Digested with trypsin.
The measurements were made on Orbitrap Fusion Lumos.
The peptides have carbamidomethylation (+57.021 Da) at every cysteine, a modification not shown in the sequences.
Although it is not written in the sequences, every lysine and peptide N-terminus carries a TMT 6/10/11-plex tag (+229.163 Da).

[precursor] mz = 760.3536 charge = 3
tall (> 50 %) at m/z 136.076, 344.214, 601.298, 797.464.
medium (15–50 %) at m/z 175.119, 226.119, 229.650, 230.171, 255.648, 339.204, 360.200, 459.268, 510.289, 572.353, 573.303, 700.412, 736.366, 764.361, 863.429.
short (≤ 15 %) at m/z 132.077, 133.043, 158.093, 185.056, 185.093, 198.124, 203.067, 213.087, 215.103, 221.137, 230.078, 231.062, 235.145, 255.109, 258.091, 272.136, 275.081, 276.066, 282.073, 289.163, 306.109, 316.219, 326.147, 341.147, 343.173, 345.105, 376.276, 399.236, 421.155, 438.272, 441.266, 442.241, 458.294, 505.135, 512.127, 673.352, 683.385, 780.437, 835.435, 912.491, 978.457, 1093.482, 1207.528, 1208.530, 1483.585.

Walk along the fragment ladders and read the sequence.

The precursor has m/z 760.3536 and charge 3+, which gives a neutral mass of 2278.039 Da.

y fragments, read from the C-terminus, starting with one water and one proton (19.018):
y1 175.119: +156.101 = R
y2 289.163: +114.044 = N
y3 360.200: +71.037 = A
y4 459.268: +99.068 = V
y5 572.353: +113.085 = L/I
y6 700.412: +128.059 = Q
y7 797.464: +97.052 = P
y8 912.491: +115.027 = D
From the end of the y ladder to the whole peptide (MH+): 1366.56 = an unassigned stretch

Start at 1.007 (a proton) and follow the b series from the N-terminus:
b1 344.214: +343.207 = N with the terminal +229.16
b2 441.266: +97.052 = P
b3 601.298: +160.032 = C(+57.02)
b4 764.361: +163.063 = Y
b5 863.429: +99.068 = V
b6 978.457: +115.028 = D
b7 1093.482: +115.025 = D
b8 1207.528: +114.046 = N

Between the cleavages of b 1207.528 and y 912.491, by the precursor mass: 160.03 = C(+57.02)

The peptide NPCYVDDNCDPQIVANR is the match, with a theoretical mass of 2278.031 Da. These steps cannot tell L from I.

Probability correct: 99%
Interpreted peaks: y1 +R (175.119), y2 +N (289.163), y3 +A (360.200), y4 +V (459.268), y5 +I (572.353), y6 +Q (700.412), y7 +P (797.464), y7++ (399.236), y8 +D (912.491), b1 +N (344.214), b2 +P (441.266), b3 +C (601.298), b4 +Y (764.361), b5 +V (863.429), b6 +D (978.457), b7 +D (1093.482), b8 +N (1207.528), y1-NH3 (158.093), y2-NH3 (272.136), y3-NH3 (343.173), y4-NH3 (442.241), y6-NH3 (683.385), y7-NH3 (780.437), a1 (316.219), a3 (573.303), a4 (736.366), a5 (835.435), internal DP-CO (185.093), internal PQ-CO (198.124), internal DD-CO (203.067), internal DP (213.087), internal VD (215.103), internal PQ (226.119), internal DN (230.078), internal DD (231.062), internal PC (258.091), internal NC (275.081), internal CD (276.066), internal PQI (339.204), internal DPQ (341.147), internal DDN (345.105), internal PCY (421.155), internal PQIV (438.272), internal DDNC (505.135), Imm-C(cam) (133.043), Imm-Y (136.076), whole tag (230.171), b8 isotope (1208.530)